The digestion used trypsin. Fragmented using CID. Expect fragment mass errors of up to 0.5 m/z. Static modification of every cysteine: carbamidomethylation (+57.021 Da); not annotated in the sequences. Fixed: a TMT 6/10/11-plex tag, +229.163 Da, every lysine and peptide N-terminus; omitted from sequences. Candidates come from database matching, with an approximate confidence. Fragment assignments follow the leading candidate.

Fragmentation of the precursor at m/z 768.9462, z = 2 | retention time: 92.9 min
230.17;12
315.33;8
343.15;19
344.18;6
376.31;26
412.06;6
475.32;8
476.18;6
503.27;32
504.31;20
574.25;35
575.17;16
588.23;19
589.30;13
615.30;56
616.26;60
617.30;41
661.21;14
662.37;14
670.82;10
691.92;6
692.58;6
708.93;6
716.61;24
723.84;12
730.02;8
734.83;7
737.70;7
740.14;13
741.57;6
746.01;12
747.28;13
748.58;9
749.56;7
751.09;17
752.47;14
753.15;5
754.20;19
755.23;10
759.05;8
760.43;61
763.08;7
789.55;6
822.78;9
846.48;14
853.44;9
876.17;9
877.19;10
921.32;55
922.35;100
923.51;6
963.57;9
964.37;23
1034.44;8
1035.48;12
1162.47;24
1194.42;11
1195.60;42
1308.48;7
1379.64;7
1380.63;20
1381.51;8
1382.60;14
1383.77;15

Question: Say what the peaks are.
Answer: y1 +K 376.31; y3 +PT 574.25; y4 +S 661.21; y6 +PY 921.32; y7 +L 1034.44; y8 +C 1194.42; b1 +I 343.15; b2 +C 503.27; b3 +L 616.26; b5 +PY 876.17; b6 +S 963.57; a1 315.33; a2 475.32; a3 588.23; y3 iso1 575.17

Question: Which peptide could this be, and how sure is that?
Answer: ICLPYSPTK [very strong, 99%]

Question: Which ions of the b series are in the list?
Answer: b1, b2, b3, b5 and b6.

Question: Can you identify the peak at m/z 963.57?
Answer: m/z: 963.57 | Ion: b6 | Description: the first 6 residues (ICLPYS), charge 1+

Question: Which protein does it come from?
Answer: GTPase-activating Rap/Ran-GAP domain-like protein 3 (Garnl3, Q3V0G7), residues 174 to 182.